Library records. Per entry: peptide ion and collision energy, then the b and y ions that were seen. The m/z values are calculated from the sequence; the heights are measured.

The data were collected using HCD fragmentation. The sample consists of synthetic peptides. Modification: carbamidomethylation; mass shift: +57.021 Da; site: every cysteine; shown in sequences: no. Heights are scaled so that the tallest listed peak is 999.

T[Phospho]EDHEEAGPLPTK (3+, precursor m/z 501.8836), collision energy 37
941.494 <70> <y(9)>
812.451 <60> <y(8)>
683.409 <90> <y(7)>
661.815 <50> <y(12)^2+>
612.372 <160> <y(6)>
597.293 <50> <y(11)^2+>
555.350 <160> <y(5)>
539.780 <80> <y(10)^2+>
458.297 <140> <y(4)>
345.213 <999> <y(3)>
306.689 <20> <y(6)^2+>
278.179 <120> <y(5)^2+>
248.160 <210> <y(2)>
173.110 <20> <y(3)^2+>
147.113 <230> <y(1)>

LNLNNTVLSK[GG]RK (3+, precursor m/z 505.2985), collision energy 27
945.584 <20> <y(7)>
844.536 <50> <y(6)>
745.468 <110> <y(5)>
700.902 <789> <y(11)^2+>
643.881 <999> <y(10)^2+>
632.384 <60> <y(4)>
587.339 <579> <y(9)^2+>
530.317 <260> <y(8)^2+>
473.296 <90> <y(7)^2+>
422.772 <30> <y(6)^2+>
373.238 <30> <y(5)^2+>
341.218 <30> <b(3)>
228.134 <380> <b(2)>
147.113 <100> <y(1)>

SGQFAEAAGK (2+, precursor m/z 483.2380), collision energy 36
878.437 <40> <y(9)>
821.415 <30> <y(8)>
693.357 <949> <y(7)>
546.288 <999> <y(6)>
491.225 <10> <b(5)>
475.251 <519> <y(5)>
420.188 <90> <b(4)>
346.208 <849> <y(4)>
275.171 <759> <y(3)>
273.648 <40> <y(6)^2+>
273.119 <430> <b(3)>
204.134 <779> <y(2)>
147.113 <200> <y(1)>
145.061 <709> <b(2)>

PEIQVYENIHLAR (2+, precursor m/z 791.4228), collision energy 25
1407.727 <50> <b(12)>
1355.743 <110> <y(11)>
1336.690 <70> <b(11)>
1242.659 <460> <y(10)>
1223.605 <100> <b(10)>
1114.600 <490> <y(9)>
1086.547 <80> <b(9)>
1015.532 <999> <y(8)>
973.463 <50> <b(8)>
859.420 <70> <b(7)>
852.469 <300> <y(7)>
742.896 <100> <y(12)^2+>
730.377 <70> <b(6)>
723.426 <160> <y(6)>
678.375 <519> <y(11)^2+>
621.833 <70> <y(10)^2+>
609.383 <70> <y(5)>
567.314 <450> <b(5)>
496.299 <220> <y(4)>
468.245 <380> <b(4)>
359.240 <140> <y(3)>
340.187 <330> <b(3)>
246.156 <150> <y(2)>
227.103 <440> <b(2)>
175.119 <120> <y(1)>

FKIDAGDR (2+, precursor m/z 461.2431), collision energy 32
774.410 <70> <y(7)>
646.315 <999> <y(6)>
533.231 <480> <y(5)>
418.204 <480> <y(4)>
389.255 <80> <b(3)>
387.709 <170> <y(7)^2+>
347.167 <40> <y(3)>
276.171 <160> <b(2)>
175.119 <130> <y(1)>

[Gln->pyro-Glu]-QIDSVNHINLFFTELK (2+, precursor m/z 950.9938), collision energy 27
1754.875 <140> <b(15)>
1641.791 <280> <b(14)>
1512.748 <70> <b(13)>
1411.700 <300> <b(12)>
1375.737 <370> <y(11)>
1264.632 <500> <b(11)>
1261.694 <340> <y(10)>
1124.635 <589> <y(9)>
1117.564 <689> <b(10)>
1011.551 <829> <y(8)>
1004.480 <380> <b(9)>
897.508 <240> <y(7)>
890.437 <679> <b(8)>
838.936 <170> <y(14)^2+>
784.424 <430> <y(6)>
781.422 <639> <y(13)^2+>
777.353 <669> <b(7)>
756.878 <100> <b(13)^2+>
737.906 <140> <y(12)^2+>
706.354 <70> <b(12)^2+>
688.372 <549> <y(11)^2+>
637.356 <490> <y(5)>
632.820 <180> <b(11)^2+>
631.351 <310> <y(10)^2+>
559.285 <160> <b(10)^2+>
526.251 <160> <b(5)>
490.287 <589> <y(4)>
427.182 <320> <b(4)>
389.239 <290> <y(3)>
340.150 <150> <b(3)>
260.197 <999> <y(2)>
225.123 <70> <b(2)>
147.113 <500> <y(1)>

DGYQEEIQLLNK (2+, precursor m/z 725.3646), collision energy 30
1114.610 <370> <y(9)>
1076.490 <50> <b(9)>
986.552 <999> <y(8)>
963.405 <70> <b(8)>
857.509 <629> <y(7)>
835.347 <70> <b(7)>
728.466 <420> <y(6)>
722.263 <140> <b(6)>
615.382 <480> <y(5)>
593.220 <120> <b(5)>
557.809 <40> <y(9)^2+>
487.324 <539> <y(4)>
464.178 <120> <b(4)>
374.240 <509> <y(3)>
336.119 <380> <b(3)>
261.156 <679> <y(2)>
173.056 <40> <b(2)>
147.113 <160> <y(1)>

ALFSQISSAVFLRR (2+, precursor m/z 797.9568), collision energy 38
1263.717 <60> <y(11)>
1176.685 <50> <y(10)>
1048.626 <180> <y(9)>
935.542 <350> <y(8)>
848.510 <40> <y(7)>
762.438 <170> <y(13)^2+>
705.896 <360> <y(12)^2+>
632.362 <310> <y(11)^2+>
547.287 <130> <b(5)>
524.817 <50> <y(9)^2+>
468.275 <50> <y(8)^2+>
419.229 <140> <b(4)>
332.197 <320> <b(3)>
185.128 <549> <b(2)>
175.119 <999> <y(1)>

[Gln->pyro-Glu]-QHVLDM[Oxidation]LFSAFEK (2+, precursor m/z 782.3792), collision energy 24
1315.660 <280> <y(11)>
1216.592 <759> <y(10)>
1141.535 <170> <b(10)>
1103.508 <699> <y(9)>
988.481 <330> <y(8)>
983.466 <210> <b(8)>
841.445 <200> <y(7)>
836.397 <350> <b(7)>
728.361 <350> <y(6)>
723.313 <240> <b(6)>
581.293 <370> <y(5)>
576.278 <420> <b(5)>
494.261 <180> <y(4)>
461.251 <400> <b(4)>
423.224 <509> <y(3)>
348.167 <999> <b(3)>
276.155 <130> <y(2)>
249.098 <799> <b(2)>
147.113 <280> <y(1)>

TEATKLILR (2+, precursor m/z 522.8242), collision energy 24
870.529 <60> <b(8)>
814.551 <559> <y(7)>
757.445 <50> <b(7)>
743.514 <310> <y(6)>
644.361 <70> <b(6)>
642.466 <250> <y(5)>
531.277 <50> <b(5)>
514.371 <270> <y(4)>
472.300 <200> <y(8)^2+>
407.779 <999> <y(7)^2+>
403.182 <150> <b(4)>
401.287 <150> <y(3)>
372.261 <50> <y(6)^2+>
321.737 <20> <y(5)^2+>
302.135 <200> <b(3)>
288.203 <80> <y(2)>
231.098 <500> <b(2)>
175.119 <140> <y(1)>

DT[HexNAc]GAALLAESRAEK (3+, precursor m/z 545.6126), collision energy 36
1215.669 <100> <y(12)>
1158.648 <50> <y(11)>
1087.611 <450> <y(10)>
1016.573 <519> <y(9)>
903.489 <959> <y(8)>
790.405 <999> <y(7)>
719.368 <280> <y(6)>
608.338 <100> <y(12)^2+>
590.326 <320> <y(5)>
579.828 <40> <y(11)^2+>
544.309 <100> <y(10)^2+>
508.790 <50> <y(9)^2+>
503.294 <20> <y(4)>
452.248 <60> <y(8)^2+>
347.193 <20> <y(3)>
276.155 <20> <y(2)>
147.113 <100> <y(1)>